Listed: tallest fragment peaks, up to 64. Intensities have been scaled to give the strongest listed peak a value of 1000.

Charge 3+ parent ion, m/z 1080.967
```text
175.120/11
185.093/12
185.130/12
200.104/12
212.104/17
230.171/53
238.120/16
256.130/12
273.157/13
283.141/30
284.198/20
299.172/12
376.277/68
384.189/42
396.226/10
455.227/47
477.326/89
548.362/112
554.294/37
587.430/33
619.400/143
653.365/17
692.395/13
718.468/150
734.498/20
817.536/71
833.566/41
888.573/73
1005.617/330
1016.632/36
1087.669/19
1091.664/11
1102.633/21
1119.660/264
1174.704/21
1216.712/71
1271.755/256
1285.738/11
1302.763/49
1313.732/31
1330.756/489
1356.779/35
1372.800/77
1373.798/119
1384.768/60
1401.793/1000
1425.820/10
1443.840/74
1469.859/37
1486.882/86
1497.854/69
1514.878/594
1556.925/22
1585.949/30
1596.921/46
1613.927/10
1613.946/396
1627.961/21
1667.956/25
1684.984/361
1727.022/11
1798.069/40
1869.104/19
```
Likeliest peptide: [TMT6plex]-K[TMT6plex]FVGDNPNAIVAIATPSAQAVVAATK[TMT6plex]
Confidence: 99%
Runners-up: none
Explained intensity: 98% | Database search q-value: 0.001 | Organism: Cupriavidus necator | Measured neutral mass: 3239.879 Da
Peak labels: 185.093 [int. PS], 185.130 [int. AI], 200.104 [int. AQ], 212.104 [int. NP], 230.171 [cleaved tag], 238.120 [int. PSA-H2O], 256.130 [int. PSA], 283.141 [int. PNA], 284.198 [int. AIV], 299.172 [int. NAI], 376.277 [y1+], 384.189 [int. PSAQ], 396.226 [int. PNAI], 455.227 [int. PSAQA], 477.326 [y2+], 548.362 [y3+], 554.294 [int. PSAQAV], 587.430 [b1+], 619.400 [y4+], 692.395 [b9-H2O++], 718.468 [y5+], 734.498 [b2+], 817.536 [y6+], 833.566 [b3+], 888.573 [y7+], 1005.617 [b5+], 1016.632 [y8+], 1087.669 [y9+], 1091.664 [a6+], 1102.633 [b6-NH3+], 1119.660 [b6+], 1174.704 [y10+], 1216.712 [b7+], 1271.755 [y11+], 1302.763 [b22-H2O++], 1313.732 [b8-NH3+], 1330.756 [b8+], 1372.800 [y12+], 1373.798 [b24-H2O++], 1384.768 [b9-NH3+], 1401.793 [b9+], 1425.820 [y13-H2O+], 1443.840 [y13+], 1486.882 [a10+], 1497.854 [b10-NH3+], 1514.878 [b10+], 1556.925 [y14+], 1585.949 [a11+], 1596.921 [b11-NH3+], 1613.946 [b11+], 1627.961 [y15+], 1667.956 [b12-NH3+], 1684.984 [b12+], 1727.022 [y16+], 1798.069 [b13+], 1869.104 [b14+]

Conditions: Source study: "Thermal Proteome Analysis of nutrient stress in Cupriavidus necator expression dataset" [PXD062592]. Sampled organism(s): Cupriavidus necator H16. Conditions of this sample: strain: H16; material: cells. Enzymatic digestion was performed using trypsin. Analysis was carried out on Q Exactive. Charge deconvolution was applied to those fragments whose charge was readable.